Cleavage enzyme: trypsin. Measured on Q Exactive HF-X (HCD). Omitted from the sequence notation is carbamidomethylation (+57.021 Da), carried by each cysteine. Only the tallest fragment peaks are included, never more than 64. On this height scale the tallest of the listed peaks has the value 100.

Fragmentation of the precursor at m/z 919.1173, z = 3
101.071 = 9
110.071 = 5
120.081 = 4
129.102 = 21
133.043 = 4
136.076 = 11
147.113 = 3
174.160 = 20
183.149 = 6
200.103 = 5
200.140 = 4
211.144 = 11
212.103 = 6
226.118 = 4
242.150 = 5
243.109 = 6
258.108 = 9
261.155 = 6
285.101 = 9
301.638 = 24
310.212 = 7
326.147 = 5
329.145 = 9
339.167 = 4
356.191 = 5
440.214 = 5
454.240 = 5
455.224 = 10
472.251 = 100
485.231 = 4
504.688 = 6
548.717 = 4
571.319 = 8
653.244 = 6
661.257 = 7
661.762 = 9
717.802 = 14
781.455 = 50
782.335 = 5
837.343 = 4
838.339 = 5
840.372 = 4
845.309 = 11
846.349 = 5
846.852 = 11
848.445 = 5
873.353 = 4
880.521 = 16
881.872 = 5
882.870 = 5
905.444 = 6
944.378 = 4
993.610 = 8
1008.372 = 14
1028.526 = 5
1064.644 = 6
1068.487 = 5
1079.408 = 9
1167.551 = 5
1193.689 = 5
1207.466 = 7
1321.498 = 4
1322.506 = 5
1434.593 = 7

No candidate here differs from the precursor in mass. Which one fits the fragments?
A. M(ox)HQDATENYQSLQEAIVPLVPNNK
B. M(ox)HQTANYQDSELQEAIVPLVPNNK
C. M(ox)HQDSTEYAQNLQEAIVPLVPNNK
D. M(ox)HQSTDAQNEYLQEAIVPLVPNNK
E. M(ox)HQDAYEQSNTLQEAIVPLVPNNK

C

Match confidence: high
Matched peaks: 472.251: y4, 781.455: y7, 129.102: y1-H2O, 880.521: y8, 1008.372: b8, 717.802: b12^2, 211.144: int. PL, 845.309: b7, 136.076: immonium Y, 455.224: y4-NH3, 258.108: int. QE, 285.101: b2, 1079.408: b9, 101.071: immonium Q, 329.145: int. QEA, 661.762: b11^2 isotope, 993.610: y9, 571.319: y5, 1207.466: b10, 310.212: int. IVP, 1434.593: b12, 661.257: b11^2, 183.149: int. PL-CO, 261.155: y2, 212.103: int. PN, 1064.644: y10, 243.109: int. QN, 504.688: b8^2, 200.103: int. AQ, 454.240: y4-H2O, 110.071: immonium H, 846.349: b14^2, 326.147: int. PNN, 242.150: int. LQ, 1322.506: b11 isotope, 356.191: int. QNL, 881.872: b15^2, 1193.689: y11, 873.353: b15-NH3^2, 485.231: int. NLQE, 1321.498: b11, 837.343: b14-H2O^2, 944.378: b8-CH4SO, 147.113: y1